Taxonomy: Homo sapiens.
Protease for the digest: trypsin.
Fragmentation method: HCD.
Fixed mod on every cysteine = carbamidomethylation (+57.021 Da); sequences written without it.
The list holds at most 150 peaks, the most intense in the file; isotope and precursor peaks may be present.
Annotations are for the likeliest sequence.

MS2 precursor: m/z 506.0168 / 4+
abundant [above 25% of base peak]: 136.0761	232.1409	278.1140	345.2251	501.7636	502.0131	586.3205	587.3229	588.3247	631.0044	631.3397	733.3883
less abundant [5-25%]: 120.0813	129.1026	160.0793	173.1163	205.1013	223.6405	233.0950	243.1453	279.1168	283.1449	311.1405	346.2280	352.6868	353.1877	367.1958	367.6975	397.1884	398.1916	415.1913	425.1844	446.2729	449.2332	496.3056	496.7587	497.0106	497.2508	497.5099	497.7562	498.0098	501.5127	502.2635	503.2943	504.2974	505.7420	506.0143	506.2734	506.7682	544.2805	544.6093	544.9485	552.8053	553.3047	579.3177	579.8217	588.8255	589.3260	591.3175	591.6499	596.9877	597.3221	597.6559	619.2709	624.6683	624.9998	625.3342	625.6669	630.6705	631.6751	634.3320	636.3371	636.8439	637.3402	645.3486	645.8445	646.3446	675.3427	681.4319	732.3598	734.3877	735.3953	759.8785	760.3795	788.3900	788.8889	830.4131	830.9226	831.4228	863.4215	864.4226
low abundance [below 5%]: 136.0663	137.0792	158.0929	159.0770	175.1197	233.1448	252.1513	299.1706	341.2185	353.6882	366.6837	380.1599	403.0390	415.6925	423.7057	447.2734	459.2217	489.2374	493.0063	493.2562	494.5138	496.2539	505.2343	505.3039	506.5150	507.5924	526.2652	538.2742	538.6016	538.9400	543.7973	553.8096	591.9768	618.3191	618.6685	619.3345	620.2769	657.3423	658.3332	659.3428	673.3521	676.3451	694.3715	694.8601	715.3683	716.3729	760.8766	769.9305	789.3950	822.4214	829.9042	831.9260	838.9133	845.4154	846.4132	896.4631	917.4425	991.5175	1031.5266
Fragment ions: 158.09: y1-NH3, 173.12: y3²⁺, 175.12: y1, 205.10: a2, 223.64: y4²⁺, 232.14: y2, 233.10: b2, 233.14: y2 iso1, 243.15: y5-H2O²⁺, 252.15: y5²⁺, 299.17: internal-LNA, 345.23: y3, 346.23: y3 iso1, 366.68: b6²⁺, 415.19: b7-NH3²⁺, 415.69: b7-NH3²⁺ iso1, 423.71: b7²⁺, 446.27: y4, 447.27: y4 iso1, 459.22: b8²⁺, 501.51: parent-H2O⁴⁺, 501.76: parent-H2O⁴⁺ iso1, 502.01: parent-H2O⁴⁺ iso2, 502.26: parent-H2O⁴⁺ iso3, 503.29: y5, 504.30: y5 iso1, 505.30: y5 iso2, 506.01: parent⁴⁺, 543.80: y11-H2O²⁺, 552.81: y11²⁺, 553.30: y11²⁺ iso1, 553.81: y11²⁺ iso2, 579.32: y12-H2O²⁺, 579.82: y12-H2O²⁺ iso1, 596.99: y17³⁺, 618.32: y6, 619.27: b5, 620.28: b5 iso1, 630.67: y18³⁺, 631.00: y18³⁺ iso1, 631.34: y18³⁺ iso2, 631.68: y18³⁺ iso3, 636.34: y13-H2O²⁺, 636.84: y13-H2O²⁺ iso1, 637.34: y13-H2O²⁺ iso2, 645.35: y13²⁺, 645.84: y13²⁺ iso1, 646.34: y13²⁺ iso2, 675.34: y7, 676.35: y7 iso1, 732.36: b6, 759.88: b14²⁺, 760.38: b14²⁺ iso1, 760.88: b14²⁺ iso2, 788.39: b15²⁺, 788.89: b15²⁺ iso1, 789.40: b15²⁺ iso2, 822.42: y16-NH3²⁺, 829.90: b16-H2O²⁺, 830.92: y16²⁺, 831.42: y16²⁺ iso1, 831.93: y16²⁺ iso2, 838.91: b16²⁺, 845.42: y9-H2O, 846.41: y9-H2O iso1, 863.42: y9, 864.42: y9 iso1, 917.44: b8, 991.52: y10
Sequence: MTKEELNALKSTGDGTLGR
Match confidence: 99%
Other contenders: n/a
Modifications: none | Formula: C83H145N25O31S | Theoretical neutral mass: 2020.0259 Da | Precursor error: +6.0 ppm | From protein: Leucine-rich repeat flightless-interacting protein 1 (LRRFIP1, Q32MZ4) | Location: 280-298 | Stretches of unproven order: S11-T12
Likely co-fragmented peptide: GGYFPENVK/2 at m/z 505.75, with 278.11: b3, 425.18: b4, 586.32: y5, 733.39: y6